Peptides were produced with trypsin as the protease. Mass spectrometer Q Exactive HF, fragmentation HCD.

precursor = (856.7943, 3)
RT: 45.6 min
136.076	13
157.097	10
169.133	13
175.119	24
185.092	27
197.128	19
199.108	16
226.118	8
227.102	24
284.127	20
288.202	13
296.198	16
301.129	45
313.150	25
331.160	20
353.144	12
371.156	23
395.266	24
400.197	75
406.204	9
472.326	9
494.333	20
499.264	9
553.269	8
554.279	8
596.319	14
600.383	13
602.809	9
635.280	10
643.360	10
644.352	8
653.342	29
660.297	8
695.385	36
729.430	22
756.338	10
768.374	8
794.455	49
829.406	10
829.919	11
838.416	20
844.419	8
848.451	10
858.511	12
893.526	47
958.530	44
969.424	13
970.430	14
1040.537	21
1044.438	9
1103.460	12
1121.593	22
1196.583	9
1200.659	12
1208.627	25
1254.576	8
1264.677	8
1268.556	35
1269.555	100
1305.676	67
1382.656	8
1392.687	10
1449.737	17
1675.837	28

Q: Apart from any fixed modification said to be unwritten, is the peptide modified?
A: None.

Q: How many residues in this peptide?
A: Length: 23 residues.

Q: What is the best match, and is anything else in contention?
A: YHVPVVVVPEGSPSYTQEQAILR (90%)

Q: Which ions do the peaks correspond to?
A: 136.076 (Imm-Y); 157.097 (internal SP-28); 169.133 (internal VP-28); 175.119 (y1); 185.092 (internal SP); 197.128 (internal VP); 199.108 (internal PE-28); 227.102 (internal PE); 288.202 (y2); 296.198 (internal VPV); 301.129 (b2); 371.156 (internal PEGS); 395.266 (internal VPVV); 400.197 (b3); 472.326 (y4); 494.333 (internal PVVVV); 596.319 (b5); 600.383 (y5); 653.342 (y11(2+)); 695.385 (b6); 729.430 (y6); 794.455 (b7); 829.406 (y15-18(2+)); 838.416 (y15(2+)); 893.526 (b8); 958.530 (y8); 1121.593 (y9); 1208.627 (y10); 1305.676 (y11); 1449.737 (y13); 1675.837 (y15)

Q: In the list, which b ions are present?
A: b2, b3, b5, b6, b7 and b8.